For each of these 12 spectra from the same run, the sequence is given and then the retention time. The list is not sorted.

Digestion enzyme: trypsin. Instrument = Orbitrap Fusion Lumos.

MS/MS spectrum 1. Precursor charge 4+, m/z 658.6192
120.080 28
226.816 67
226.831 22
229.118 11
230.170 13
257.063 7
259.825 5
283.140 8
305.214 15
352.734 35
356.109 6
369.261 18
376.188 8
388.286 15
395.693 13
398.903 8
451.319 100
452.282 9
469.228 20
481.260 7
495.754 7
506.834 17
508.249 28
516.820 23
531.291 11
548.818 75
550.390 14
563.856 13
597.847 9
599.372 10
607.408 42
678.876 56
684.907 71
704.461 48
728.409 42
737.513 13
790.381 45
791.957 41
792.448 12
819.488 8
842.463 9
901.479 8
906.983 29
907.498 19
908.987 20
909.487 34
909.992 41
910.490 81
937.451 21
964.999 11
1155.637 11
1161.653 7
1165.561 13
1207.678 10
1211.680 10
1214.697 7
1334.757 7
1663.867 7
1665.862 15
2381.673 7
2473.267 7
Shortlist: {"[TMTpro]-K[TMTpro]PM[Oxidation]DPYVVEEDPGVK[TMTpro]": "firm, 99%"}
Peak labels: {"intact tag": 305.214, "y4^2": 352.734, "b1^2": 369.261, "y1": 451.319, "b4^2": 548.818, "y2": 550.390, "y3": 607.408, "b6^2": 678.876, "y4": 704.461, "b7^2": 728.409, "b1": 737.513, "y5": 819.488, "b9^2": 842.463, "b10^2": 906.983}
Retention time: 60.0 min

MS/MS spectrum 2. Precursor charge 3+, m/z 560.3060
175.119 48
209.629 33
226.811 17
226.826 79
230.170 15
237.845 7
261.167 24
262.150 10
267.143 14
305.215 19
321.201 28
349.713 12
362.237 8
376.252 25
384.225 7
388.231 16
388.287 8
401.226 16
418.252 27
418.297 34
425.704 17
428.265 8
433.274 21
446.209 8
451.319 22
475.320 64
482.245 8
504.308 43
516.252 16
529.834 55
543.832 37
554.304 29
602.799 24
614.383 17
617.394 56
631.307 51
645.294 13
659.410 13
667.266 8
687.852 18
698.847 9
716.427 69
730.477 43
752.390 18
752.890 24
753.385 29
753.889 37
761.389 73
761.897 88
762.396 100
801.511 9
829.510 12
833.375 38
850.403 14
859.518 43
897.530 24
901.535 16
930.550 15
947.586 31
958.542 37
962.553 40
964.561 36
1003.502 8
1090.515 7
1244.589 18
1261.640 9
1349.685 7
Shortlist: {"[TMTpro]-LGPSGLSTEDSRR": "firm, 99%"}
Peak labels: {"y1": 175.119, "y3^2": 209.629, "y4^2": 267.143, "intact tag": 305.215, "y3-NH3": 401.226, "y3": 418.252, "b1": 418.297, "y7^2": 425.704, "b2": 475.320, "y8^2": 482.245, "y4-NH3": 516.252, "parent-H2O^3": 554.304, "y11^2": 602.799, "y12^2": 631.307, "y5-NH3": 645.294, "b4": 659.410, "b5": 716.427, "a6": 801.511, "b6": 829.510, "y7-NH3": 833.375, "y7": 850.403, "y10-NH3": 1090.515, "y12-NH3": 1244.589}
Retention time: 45.1 min

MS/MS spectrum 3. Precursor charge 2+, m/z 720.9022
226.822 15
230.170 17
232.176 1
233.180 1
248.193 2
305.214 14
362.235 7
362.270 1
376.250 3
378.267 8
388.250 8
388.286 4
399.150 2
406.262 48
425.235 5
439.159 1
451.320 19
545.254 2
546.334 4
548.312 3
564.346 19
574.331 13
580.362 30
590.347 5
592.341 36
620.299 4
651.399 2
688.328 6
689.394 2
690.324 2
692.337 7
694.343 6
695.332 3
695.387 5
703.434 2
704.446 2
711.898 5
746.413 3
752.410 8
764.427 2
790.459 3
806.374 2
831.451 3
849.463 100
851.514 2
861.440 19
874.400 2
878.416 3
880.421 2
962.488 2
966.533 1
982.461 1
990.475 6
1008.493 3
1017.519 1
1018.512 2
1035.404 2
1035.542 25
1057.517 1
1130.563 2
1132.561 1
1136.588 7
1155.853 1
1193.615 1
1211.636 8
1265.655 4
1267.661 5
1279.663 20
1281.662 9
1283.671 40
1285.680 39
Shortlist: {"[TMTpro]-TWPGDEK[TMTpro]": "firm, 99%"}
Peak labels: {"intact tag": 305.214, "a1": 378.267, "int PGDE": 399.150, "b1": 406.262, "y5^2": 425.235, "y1": 451.320, "a2": 564.346, "b2-H2O": 574.331, "y2": 580.362, "b2": 592.341, "b3": 689.394, "y3": 695.387, "parent-H2O^2": 711.898, "b4": 746.413, "y4": 752.410, "y5-H2O": 831.451, "y5": 849.463, "b5": 861.440, "a6": 962.488, "b6": 990.475, "y6-NH3": 1018.512, "y6": 1035.542}
Probable second peptide in the scan: [TMTpro]-AVDLSAEK[TMTpro], 2+, precursor 720.93. Ions: b3 590.347, y3 651.399, b4 703.434, b5 790.459, y5 851.514
Retention time: 54.9 min

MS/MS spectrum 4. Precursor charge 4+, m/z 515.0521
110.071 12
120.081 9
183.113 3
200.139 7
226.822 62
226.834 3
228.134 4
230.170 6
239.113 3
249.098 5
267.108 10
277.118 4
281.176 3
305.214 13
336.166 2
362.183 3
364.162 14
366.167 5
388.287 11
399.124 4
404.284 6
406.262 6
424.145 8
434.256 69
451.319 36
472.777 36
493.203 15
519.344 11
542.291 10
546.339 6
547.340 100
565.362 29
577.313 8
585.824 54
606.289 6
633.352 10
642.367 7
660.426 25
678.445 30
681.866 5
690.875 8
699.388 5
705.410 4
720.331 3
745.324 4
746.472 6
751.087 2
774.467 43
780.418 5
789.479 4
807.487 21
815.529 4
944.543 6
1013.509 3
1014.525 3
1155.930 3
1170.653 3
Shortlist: {"[TMTpro]-EILNLPEHELNK[TMTpro]": "firm, 99%"}
Peak labels: {"imm(H)": 110.071, "int LN-CO": 200.139, "int LN": 228.134, "int EH-CO": 239.113, "int EH-H2O": 249.098, "int EH": 267.108, "intact tag": 305.214, "int PEH": 364.162, "a1": 406.262, "b1": 434.256, "y1": 451.319, "y5^2": 472.777, "int PEHE": 493.203, "a2": 519.344, "b2": 547.340, "y2": 565.362, "y7-NH3^2": 577.313, "y7^2": 585.824, "int PEHEL": 606.289, "y8^2": 642.367, "b3": 660.426, "y3": 678.445, "b9-NH3^2": 681.866, "y9-NH3^2": 690.875, "y9^2": 699.388, "int PEHELN": 720.331, "a4": 746.472, "b4": 774.467, "y4-H2O": 789.479, "y4": 807.487, "y5": 944.543}
Retention time: 70.5 min

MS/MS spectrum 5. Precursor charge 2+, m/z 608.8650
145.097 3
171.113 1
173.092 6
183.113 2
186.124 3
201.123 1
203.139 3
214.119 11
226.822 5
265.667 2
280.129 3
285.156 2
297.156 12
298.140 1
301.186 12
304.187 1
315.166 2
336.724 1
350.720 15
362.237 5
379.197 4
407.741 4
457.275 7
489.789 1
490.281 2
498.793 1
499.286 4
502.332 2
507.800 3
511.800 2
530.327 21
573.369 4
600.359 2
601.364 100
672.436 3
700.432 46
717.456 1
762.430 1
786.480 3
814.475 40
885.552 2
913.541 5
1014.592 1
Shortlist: {"[TMTpro]-GPAAVNVTAI": "firm, 99%"}
Peak labels: {"int TA-CO": 145.097, "int AV": 171.113, "int TA": 173.092, "int VT-H2O": 183.113, "int VN-CO": 186.124, "int VT": 201.123, "y2": 203.139, "int VN": 214.119, "int AVN": 285.156, "int NVT-H2O": 297.156, "y3": 304.187, "int NVT": 315.166, "b1": 362.237, "y5-H2O": 499.286, "a3": 502.332, "b3": 530.327, "a4": 573.369, "b4": 601.364, "a5": 672.436, "b5": 700.432, "a6": 786.480, "b6": 814.475, "a7": 885.552, "b7": 913.541, "b8": 1014.592}
Retention time: 68.9 min

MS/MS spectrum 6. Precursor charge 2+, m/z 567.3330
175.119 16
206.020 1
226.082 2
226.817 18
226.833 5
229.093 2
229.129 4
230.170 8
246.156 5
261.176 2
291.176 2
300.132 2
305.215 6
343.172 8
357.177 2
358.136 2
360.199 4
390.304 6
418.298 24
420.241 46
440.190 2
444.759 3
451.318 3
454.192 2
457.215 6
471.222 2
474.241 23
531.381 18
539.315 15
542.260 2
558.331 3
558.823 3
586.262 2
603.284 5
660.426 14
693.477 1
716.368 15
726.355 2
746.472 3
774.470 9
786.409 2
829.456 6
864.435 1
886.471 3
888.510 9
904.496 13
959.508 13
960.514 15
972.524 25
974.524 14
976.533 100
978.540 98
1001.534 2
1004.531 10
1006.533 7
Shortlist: {"[TMTpro]-LIENNAR": "firm, 99%"}
Peak labels: {"y1": 175.119, "y2-NH3": 229.129, "y2": 246.156, "int NNA": 300.132, "intact tag": 305.215, "y3-NH3": 343.172, "int IEN": 357.177, "int ENN": 358.136, "y3": 360.199, "a1": 390.304, "b1": 418.298, "y4-NH3": 457.215, "int IENN": 471.222, "y4": 474.241, "b2": 531.381, "parent-H2O^2": 558.331, "parent-NH3^2": 558.823, "y5-NH3": 586.262, "y5": 603.284, "b3": 660.426, "y6": 716.368, "a4": 746.472, "b4": 774.470, "b5": 888.510}
Retention time: 43.1 min

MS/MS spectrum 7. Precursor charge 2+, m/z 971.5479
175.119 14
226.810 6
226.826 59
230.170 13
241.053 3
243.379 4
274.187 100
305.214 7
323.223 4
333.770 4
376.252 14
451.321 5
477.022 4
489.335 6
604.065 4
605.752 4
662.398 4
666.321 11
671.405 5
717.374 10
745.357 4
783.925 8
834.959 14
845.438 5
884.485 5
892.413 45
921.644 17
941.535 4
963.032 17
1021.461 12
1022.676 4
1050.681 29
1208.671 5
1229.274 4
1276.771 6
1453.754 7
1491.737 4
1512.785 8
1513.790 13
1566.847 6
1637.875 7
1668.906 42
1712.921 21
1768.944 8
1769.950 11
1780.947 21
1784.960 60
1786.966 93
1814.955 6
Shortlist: {"[TMTpro]-ALK[TMTpro]EPENYDVR": "firm, 99%"}
Peak labels: {"y1": 175.119, "y2": 274.187, "intact tag": 305.214, "b1": 376.252, "b2": 489.335, "y5": 666.321, "y10^2": 783.925, "b9^2": 834.959, "b10^2": 884.485, "y7": 892.413, "b3": 921.644, "parent-NH3^2": 963.032, "y8": 1021.461, "b4": 1050.681, "b6": 1276.771, "y9": 1453.754, "y10": 1566.847, "b9": 1668.906}
Retention time: 51.2 min

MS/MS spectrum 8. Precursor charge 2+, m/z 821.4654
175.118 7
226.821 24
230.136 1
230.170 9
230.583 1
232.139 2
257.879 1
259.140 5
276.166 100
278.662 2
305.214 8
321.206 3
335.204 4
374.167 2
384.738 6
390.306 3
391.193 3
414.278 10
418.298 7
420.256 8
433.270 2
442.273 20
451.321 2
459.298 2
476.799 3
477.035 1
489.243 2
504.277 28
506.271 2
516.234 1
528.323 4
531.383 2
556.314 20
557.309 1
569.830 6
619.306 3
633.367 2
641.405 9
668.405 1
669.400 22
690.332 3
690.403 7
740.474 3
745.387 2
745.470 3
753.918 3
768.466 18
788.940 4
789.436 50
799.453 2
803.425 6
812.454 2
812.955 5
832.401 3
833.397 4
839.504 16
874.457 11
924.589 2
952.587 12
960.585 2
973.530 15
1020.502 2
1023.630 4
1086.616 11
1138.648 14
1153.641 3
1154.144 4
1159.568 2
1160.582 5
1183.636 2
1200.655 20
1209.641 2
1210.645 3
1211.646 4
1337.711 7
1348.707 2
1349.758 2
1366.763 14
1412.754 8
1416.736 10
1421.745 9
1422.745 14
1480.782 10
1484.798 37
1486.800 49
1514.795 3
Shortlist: {"[TMTpro]-HNIVAIADIDTR": "firm, 99%"}
Peak labels: {"y1": 175.118, "y2-NH3": 259.140, "y2": 276.166, "intact tag": 305.214, "y3-NH3": 374.167, "y3": 391.193, "a1": 414.278, "b1": 442.273, "b6^2": 476.799, "y4": 504.277, "a2": 528.323, "b2": 556.314, "b8^2": 569.830, "y5": 619.306, "a3": 641.405, "b3": 669.400, "a4": 740.474, "b4": 768.466, "y7": 803.425, "parent-H2O^2": 812.454, "parent-NH3^2": 812.955, "b5": 839.504, "y8": 874.457, "a6": 924.589, "b6": 952.587, "y9": 973.530, "b7": 1023.630, "y10": 1086.616, "b8": 1138.648, "y11-NH3": 1183.636, "y11": 1200.655, "b10": 1366.763}
Retention time: 60.7 min

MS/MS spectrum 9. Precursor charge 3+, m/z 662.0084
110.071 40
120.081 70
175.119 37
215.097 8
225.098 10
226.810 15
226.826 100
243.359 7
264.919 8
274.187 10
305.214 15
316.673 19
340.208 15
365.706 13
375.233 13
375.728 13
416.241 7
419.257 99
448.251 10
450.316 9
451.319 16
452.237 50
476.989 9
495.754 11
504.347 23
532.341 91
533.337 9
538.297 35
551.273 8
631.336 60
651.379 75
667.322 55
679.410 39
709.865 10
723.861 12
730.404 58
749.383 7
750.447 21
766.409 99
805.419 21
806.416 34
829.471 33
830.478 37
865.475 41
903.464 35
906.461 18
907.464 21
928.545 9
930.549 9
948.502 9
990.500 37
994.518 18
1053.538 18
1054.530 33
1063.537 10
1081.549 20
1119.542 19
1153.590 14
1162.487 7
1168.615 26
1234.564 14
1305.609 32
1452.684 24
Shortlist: {"[TMTpro]-NIFADESHDIYTVR": "firm, 99%"}
Peak labels: {"imm(H)": 110.071, "imm(F)": 120.081, "y1": 175.119, "int SH": 225.098, "y2": 274.187, "intact tag": 305.214, "y3": 375.233, "b1": 419.257, "y7^2": 452.237, "y8^2": 495.754, "a2": 504.347, "b2": 532.341, "y4": 538.297, "y9-H2O^2": 551.273, "y5": 651.379, "b9^2": 667.322, "b3": 679.410, "b10^2": 723.861, "y6-NH3": 749.383, "b4": 750.447, "y6": 766.409, "b5": 865.475, "y7": 903.464, "y8": 990.500, "b6": 994.518, "b7-H2O": 1063.537, "b7": 1081.549, "y9": 1119.542, "y10": 1234.564, "y11": 1305.609, "y12": 1452.684}
Probable second peptide in the scan: [TMTpro]-NPDVVVFTGNSVSSVR, 3+, precursor 661.03. Ions: y4 448.251, b3 631.336, b4 730.404, y8 805.419, b5 829.471, y9 906.461, b6 928.545, y10 1053.538
Retention time: 66.7 min

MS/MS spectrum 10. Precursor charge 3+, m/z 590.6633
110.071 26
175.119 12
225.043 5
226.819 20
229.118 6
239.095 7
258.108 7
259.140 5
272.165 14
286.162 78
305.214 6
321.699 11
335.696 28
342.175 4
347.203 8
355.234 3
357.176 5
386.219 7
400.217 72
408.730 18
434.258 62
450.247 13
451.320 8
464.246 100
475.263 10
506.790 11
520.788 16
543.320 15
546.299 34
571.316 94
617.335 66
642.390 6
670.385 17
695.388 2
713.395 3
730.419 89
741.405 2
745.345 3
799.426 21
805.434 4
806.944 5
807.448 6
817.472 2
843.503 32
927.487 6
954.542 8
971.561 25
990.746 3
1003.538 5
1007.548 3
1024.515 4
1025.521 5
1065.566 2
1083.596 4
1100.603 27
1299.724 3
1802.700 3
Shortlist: {"[TMTpro]-EHVEQILAAQATR": "firm, 99%"}
Peak labels: {"imm(H)": 110.071, "y1": 175.119, "int VE": 229.118, "int EQ": 258.108, "y2-NH3": 259.140, "b2^2": 286.162, "intact tag": 305.214, "b3^2": 335.696, "int AAQA": 342.175, "y3": 347.203, "int QIL": 355.234, "int VEQ": 357.176, "b4^2": 400.217, "b1": 434.258, "b5^2": 464.246, "y4": 475.263, "b6^2": 520.788, "a2": 543.320, "y5": 546.299, "b2": 571.316, "y6": 617.335, "a3": 642.390, "b3": 670.385, "y7-NH3": 713.395, "y7": 730.419, "b4": 799.426, "y8": 843.503, "b5": 927.487, "y9-NH3": 954.542, "y9": 971.561, "y10": 1100.603}
Retention time: 56.0 min

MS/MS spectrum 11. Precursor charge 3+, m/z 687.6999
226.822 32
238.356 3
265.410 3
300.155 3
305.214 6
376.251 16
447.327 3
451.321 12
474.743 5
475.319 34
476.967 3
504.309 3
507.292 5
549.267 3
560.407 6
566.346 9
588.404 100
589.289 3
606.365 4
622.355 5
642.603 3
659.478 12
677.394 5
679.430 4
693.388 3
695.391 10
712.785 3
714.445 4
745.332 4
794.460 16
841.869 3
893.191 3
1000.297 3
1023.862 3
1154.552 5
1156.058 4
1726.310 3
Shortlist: {"[TMTpro]-MAVAESGM[Oxidation]GIVEDK[TMTpro]": "good, 95%"}
Peak labels: {"intact tag": 305.214, "y1": 451.321, "b2": 507.292, "y2": 566.346, "b3": 606.365, "b4": 677.394, "y3": 695.391, "y4": 794.460, "b9": 1154.552}
Retention time: 73.7 min

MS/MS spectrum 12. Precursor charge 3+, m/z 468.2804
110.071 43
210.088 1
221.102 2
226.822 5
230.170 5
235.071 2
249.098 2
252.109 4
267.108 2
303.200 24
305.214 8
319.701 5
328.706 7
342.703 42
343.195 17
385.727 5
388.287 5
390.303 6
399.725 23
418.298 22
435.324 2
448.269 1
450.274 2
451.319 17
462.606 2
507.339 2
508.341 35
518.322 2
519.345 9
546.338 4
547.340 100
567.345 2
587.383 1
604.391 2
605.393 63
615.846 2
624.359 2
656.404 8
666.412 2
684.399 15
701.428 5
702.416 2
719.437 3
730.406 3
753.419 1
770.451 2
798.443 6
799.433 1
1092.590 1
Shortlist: {"[TMTpro]-LEHNPGK[TMTpro]": "firm, 99%"}
Peak labels: {"imm(H)": 110.071, "int EH-H2O": 249.098, "int HN": 252.109, "int EH": 267.108, "y3^2": 303.200, "intact tag": 305.214, "b3^2": 342.703, "a1": 390.303, "b4^2": 399.725, "b1": 418.298, "y1": 451.319, "parent-NH3^3": 462.606, "y2": 508.341, "a2": 519.345, "b2": 547.340, "y3-H2O": 587.383, "y3": 605.393, "a3": 656.404, "b3": 684.399, "y4-H2O": 701.428, "y4-NH3": 702.416, "y4": 719.437, "a4": 770.451, "b4": 798.443}
Retention time: 37.1 min